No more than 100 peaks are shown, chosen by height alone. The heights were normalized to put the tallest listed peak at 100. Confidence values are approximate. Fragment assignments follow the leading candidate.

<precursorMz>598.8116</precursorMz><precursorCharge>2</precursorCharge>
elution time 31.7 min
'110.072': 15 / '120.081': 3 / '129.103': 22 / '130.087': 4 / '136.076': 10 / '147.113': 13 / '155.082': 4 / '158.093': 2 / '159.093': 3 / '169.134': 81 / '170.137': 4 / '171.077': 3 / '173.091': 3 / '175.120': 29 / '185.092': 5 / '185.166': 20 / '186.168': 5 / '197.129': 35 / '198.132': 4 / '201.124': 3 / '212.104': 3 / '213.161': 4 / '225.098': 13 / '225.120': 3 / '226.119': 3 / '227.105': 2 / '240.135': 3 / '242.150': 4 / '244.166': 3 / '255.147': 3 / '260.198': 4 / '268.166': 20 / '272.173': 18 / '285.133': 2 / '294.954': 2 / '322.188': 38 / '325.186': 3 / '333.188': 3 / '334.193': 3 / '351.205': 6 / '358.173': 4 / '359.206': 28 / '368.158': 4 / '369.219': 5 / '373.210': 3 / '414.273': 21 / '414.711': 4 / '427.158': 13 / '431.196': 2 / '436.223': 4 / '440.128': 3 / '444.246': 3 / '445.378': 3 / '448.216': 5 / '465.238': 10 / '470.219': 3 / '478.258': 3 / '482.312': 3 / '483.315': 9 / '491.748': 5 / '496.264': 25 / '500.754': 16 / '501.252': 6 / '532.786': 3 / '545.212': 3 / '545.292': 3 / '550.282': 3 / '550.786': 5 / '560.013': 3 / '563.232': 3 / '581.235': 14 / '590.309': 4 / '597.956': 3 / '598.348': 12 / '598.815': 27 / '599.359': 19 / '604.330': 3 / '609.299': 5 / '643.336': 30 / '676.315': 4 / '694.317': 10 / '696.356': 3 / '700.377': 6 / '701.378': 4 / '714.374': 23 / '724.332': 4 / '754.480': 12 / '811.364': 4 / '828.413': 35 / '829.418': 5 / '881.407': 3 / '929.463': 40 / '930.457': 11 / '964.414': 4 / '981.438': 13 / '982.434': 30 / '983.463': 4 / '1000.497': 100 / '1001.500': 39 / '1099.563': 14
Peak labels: 110.072 = H immonium | 120.081 = F immonium | 155.082 = int AT-H2O | 158.093 = y1-NH3+ | 169.134 = a2+ | 170.137 = a2+ isotope | 173.091 = int AT | 175.120 = y1+ | 185.092 = int SP | 197.129 = b2+ | 198.132 = b2+ isotope | 225.098 = int HS | 255.147 = y2-NH3+ | 268.166 = b3+ | 272.173 = y2+ | 285.133 = int FH | 351.205 = b4-H2O+ | 358.173 = int ATNA | 359.206 = y3+ | 369.219 = b4+ | 414.711 = y7++ | 465.238 = y8++ | 470.219 = int NAFH | 478.258 = y4-H2O+ | 491.748 = y9-H2O++ | 496.264 = y4+ | 500.754 = y9++ | 501.252 = y9++ isotope | 550.282 = y10++ | 590.309 = precursor-NH3++ | 598.815 = precursor++ | 643.336 = y5+ | 696.356 = y6-H2O+ | 714.374 = y6+ | 828.413 = y7+ | 829.418 = y7+ isotope | 929.463 = y8+ | 983.463 = y9-NH3+ | 1000.497 = y9+ | 1001.500 = y9+ isotope | 1099.563 = y10+
Rank 1: PVATNAFHSPR
Est. probability: 0.99
Mods: none
Chemical formula: C53H81N17O15
Calculated mass: 1195.6098 Da
Matched intensity: 62%
Bond coverage: 10 of 10
Source protein: GPI-anchor transamidase component PIGS (PIGS, Q96S52)
Position in protein: 345-355
Protein's organism: Homo sapiens
Measured neutral mass: 1195.609 Da
Residues whose order the peaks leave open: none

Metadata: The sample was taken from Homo sapiens. Fragmentation = HCD.